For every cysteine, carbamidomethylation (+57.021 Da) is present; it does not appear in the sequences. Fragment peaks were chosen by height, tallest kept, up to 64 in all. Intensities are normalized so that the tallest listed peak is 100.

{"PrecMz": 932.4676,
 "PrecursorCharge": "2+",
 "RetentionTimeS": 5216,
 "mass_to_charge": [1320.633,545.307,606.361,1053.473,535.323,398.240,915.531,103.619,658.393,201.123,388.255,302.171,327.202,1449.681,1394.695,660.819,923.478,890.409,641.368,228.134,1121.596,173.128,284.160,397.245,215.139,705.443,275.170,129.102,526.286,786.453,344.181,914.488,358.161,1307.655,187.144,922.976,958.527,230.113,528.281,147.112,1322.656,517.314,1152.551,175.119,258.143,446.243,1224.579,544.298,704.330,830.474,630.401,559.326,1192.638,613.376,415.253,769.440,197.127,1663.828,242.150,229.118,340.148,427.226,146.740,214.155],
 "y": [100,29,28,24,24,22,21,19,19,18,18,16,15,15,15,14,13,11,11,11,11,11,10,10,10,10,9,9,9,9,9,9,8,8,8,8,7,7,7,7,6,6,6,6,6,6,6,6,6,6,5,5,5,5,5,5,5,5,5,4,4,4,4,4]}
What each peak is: 175.119 -> y1+, 704.330 -> y6+, 890.409 -> y7+, 1053.473 -> y8+, 1152.551 -> y9+, 1320.633 -> y11+, 660.819 -> y11++, 1449.681 -> y12+, 201.123 -> b2+, 302.171 -> b3+, 415.253 -> b4+, 544.298 -> b5+, 284.160 -> b3-H2O+, 397.245 -> b4-H2O+, 526.286 -> b5-H2O+, 173.128 -> a2+, 344.181 -> int TLE
Putative peptide: TVTLEPAVYWNVNSDR (firm)
PTMs: none; Error: +2.3 ppm; Cleavages seen: 9 of 15; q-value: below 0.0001; Precursor neutral mass: 1862.921 Da; Order taken from the database: T1-V2, P6-A7, N11-D15
Apparently also in the isolation window: EVELSDAYQNTGAQLVK, charge 2, m/z 932.97; its peaks: 147.112 -> y1+, 229.118 -> b2+, 358.161 -> b3+, 830.474 -> y8+, 958.527 -> y9+, 1121.596 -> y10+, 1192.638 -> y11+, 1307.655 -> y12+, 1394.695 -> y13+

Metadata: Digest: trypsin. Data were collected with HCD fragmentation on Orbitrap Exploris 480.